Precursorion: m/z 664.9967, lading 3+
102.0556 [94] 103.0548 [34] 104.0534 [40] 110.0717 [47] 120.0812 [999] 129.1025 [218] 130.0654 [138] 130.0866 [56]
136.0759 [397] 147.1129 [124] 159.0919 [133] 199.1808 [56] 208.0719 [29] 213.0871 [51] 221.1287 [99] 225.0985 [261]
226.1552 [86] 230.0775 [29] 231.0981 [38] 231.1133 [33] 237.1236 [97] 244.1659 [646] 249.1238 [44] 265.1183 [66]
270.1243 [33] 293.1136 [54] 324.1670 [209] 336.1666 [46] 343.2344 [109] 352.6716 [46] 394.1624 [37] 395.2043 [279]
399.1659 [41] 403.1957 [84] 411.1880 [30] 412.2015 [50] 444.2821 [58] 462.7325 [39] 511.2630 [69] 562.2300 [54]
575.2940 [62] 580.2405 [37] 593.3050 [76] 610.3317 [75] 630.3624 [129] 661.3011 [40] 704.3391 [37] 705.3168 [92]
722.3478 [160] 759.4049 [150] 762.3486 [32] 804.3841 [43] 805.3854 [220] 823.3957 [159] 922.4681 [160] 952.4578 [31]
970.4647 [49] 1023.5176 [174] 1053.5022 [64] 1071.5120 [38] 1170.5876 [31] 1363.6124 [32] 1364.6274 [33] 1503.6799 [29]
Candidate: SHVAPTETFTYEWTVPK (confident)
Modified residues: none
Formula: C93H133N21O28
Monoisotopic mass: 1991.9629 Da
Precursor mass error: +2.7 ppm
Backbone bonds with an ion: 14 of 16
From protein: Ceruloplasmin (CP, P00450)
Protein positions: 507-523
Organism: Homo sapiens
Observed mass: 1991.968 Da
Identified fragments: 120.0812 Imm-F, 244.1659 y2, 136.0759 Imm-Y, 395.2043 b4, 225.0985 b2, 805.3854 b8-H2O, 129.1025 y1-H2O, 324.1670 b3, 1023.5176 y8, 722.3478 b7, 922.4681 y7, 823.3957 b8, 759.4049 y6, 159.0919 Imm-W, 630.3624 y5, 147.1129 y1, 343.2344 y3, 221.1287 int TF-CO, 237.1236 int TY-CO, 102.0556 Imm-E, 226.1552 y2-H2O, 403.1957 b8-H2O²⁺, 593.3050 b6, 265.1183 int TY, 1053.5022 b10-H2O, 575.2940 b6-H2O, 444.2821 y4, 130.0866 y1-NH3, 293.1136 int YE, 213.0871 int TE-H2O, 412.2015 b8²⁺, 970.4647 b9, 110.0717 Imm-H, 352.6716 b7-H2O²⁺, 249.1238 int TF, 231.0981 int TE, 1071.5120 b10, 394.1624 int TYE, 580.2405 int TYEW, 704.3391 b7-H2O, 231.1133 int TF-H2O, 1364.6274 b12+i, 1363.6124 b12, 952.4578 b9-H2O, 1170.5876 y9

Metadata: Sample origin: Homo sapiens. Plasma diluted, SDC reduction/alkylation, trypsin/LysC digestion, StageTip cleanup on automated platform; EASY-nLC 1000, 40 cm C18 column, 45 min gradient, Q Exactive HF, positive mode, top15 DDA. Conditions of this sample: material: blood plasma. Fragmentation mode: HCD.